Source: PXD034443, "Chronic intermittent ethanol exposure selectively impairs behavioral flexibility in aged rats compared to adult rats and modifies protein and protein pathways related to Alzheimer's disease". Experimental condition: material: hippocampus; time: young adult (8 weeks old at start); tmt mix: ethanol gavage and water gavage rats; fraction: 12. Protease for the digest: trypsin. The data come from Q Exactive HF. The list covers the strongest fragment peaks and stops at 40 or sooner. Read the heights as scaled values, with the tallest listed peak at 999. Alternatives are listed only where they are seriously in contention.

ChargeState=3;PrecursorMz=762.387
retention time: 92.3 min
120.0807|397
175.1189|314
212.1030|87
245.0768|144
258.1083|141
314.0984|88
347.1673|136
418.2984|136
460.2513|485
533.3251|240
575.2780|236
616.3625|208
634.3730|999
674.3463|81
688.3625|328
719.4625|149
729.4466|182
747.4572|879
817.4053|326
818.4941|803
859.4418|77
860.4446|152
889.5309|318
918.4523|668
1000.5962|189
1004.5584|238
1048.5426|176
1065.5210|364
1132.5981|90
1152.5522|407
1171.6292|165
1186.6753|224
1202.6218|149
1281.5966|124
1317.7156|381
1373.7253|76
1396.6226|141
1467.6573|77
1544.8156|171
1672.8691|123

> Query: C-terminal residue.
Arginine (R).

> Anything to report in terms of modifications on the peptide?
Yes, report a TMTpro tag on the N-terminus.

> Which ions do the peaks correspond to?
{"175.1189": "y1", "347.1673": "y3", "460.2513": "y4", "575.2780": "y5", "688.3625": "y6", "817.4053": "y7", "918.4523": "y8", "1065.5210": "y9", "1152.5522": "y10", "1281.5966": "y11", "1396.6226": "y12", "1467.6573": "y13", "418.2984": "b1", "533.3251": "b2", "634.3730": "b3", "747.4572": "b4", "818.4941": "b5", "889.5309": "b6", "1004.5584": "b7", "616.3625": "b3-H2O", "729.4466": "b4-H2O", "1202.6218": "b9-H2O", "719.4625": "a4", "245.0768": "int. DE", "258.1083": "int. AAD", "120.0807": "imm F"}

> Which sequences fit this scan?
(tmtpro)-IDTIAADESFTELDLGDR
Reliability: 99%
Other candidates: none close

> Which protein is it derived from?
Ephrin type-A receptor 5 (Epha5, P54757), residues 176 to 193.

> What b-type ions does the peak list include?
b1, b2, b3, b4, b5, b6 and b7.

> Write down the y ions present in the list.
y1, y3, y4, y5, y6, y7, y8, y9, y10, y11, y12 and y13.